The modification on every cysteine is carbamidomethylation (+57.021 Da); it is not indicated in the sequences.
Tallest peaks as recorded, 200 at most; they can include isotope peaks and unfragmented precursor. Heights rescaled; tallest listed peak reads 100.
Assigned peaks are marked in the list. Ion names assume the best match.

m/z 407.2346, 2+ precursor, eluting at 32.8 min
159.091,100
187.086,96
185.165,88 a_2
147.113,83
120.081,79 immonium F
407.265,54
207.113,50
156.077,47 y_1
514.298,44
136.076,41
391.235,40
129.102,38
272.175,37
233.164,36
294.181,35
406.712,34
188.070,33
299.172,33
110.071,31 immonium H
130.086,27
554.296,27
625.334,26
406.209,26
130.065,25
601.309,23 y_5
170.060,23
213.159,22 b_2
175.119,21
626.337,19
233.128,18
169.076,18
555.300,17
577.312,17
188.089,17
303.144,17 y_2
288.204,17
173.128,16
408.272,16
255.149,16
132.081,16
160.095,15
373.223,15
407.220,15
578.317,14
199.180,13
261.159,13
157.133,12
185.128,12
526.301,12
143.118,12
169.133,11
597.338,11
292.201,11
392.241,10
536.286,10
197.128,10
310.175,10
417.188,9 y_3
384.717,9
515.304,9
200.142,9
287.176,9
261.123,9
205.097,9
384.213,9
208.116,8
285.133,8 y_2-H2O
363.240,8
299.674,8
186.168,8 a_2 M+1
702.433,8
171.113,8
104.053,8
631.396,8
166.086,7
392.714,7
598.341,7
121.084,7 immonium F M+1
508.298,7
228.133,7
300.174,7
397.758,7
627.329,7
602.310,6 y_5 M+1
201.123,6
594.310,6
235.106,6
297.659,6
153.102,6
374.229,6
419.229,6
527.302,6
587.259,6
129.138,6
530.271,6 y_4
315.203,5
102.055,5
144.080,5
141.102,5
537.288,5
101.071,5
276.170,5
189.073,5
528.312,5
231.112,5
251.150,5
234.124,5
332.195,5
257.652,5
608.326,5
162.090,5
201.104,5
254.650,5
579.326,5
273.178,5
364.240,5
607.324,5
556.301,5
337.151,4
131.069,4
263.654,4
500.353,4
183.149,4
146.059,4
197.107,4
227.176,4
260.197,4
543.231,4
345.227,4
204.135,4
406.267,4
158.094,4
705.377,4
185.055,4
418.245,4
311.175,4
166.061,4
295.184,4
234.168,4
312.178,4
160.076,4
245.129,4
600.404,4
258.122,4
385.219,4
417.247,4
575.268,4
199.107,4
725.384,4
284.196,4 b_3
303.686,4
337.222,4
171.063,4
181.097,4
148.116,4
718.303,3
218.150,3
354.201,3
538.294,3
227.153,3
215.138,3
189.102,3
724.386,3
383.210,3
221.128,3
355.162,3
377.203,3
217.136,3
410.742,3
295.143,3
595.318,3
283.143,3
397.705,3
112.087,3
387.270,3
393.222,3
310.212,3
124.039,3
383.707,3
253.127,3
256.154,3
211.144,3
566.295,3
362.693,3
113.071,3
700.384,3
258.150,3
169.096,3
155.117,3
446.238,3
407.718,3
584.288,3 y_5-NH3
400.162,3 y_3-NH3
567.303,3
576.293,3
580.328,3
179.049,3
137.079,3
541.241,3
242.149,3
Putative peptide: LVALNFH [leaning, 65%]

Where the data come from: The origin of the sample is Arabidopsis thaliana. Conditions of this sample: material: anthers; time: flower stage 12-15; genotype: QQS overexpression (35S:QQS-Flag); extract: anti-FLAG immunoprecipitation. Digestion protease: trypsin. Fragmentation was carried out by HCD, with LTQ as the instrument.